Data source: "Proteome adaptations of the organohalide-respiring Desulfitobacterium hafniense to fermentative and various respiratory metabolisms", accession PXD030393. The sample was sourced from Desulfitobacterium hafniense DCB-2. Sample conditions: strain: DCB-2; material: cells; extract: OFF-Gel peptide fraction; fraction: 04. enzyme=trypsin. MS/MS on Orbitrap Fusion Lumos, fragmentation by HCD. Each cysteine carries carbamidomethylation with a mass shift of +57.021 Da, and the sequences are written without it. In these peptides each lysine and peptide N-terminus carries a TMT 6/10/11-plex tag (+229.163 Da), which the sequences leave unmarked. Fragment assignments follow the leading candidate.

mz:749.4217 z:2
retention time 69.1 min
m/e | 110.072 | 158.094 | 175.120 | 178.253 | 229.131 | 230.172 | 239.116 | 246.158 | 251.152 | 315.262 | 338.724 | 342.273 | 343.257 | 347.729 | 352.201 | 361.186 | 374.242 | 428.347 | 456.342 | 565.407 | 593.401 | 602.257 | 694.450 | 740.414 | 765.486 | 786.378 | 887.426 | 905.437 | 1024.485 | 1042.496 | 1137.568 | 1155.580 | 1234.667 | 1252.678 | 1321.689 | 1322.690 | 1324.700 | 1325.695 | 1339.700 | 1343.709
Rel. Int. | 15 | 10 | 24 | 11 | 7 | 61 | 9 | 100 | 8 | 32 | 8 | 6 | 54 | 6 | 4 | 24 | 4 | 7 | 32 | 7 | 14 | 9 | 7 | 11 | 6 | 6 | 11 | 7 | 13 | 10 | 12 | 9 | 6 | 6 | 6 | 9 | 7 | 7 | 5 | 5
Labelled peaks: -
Best candidate: no confident match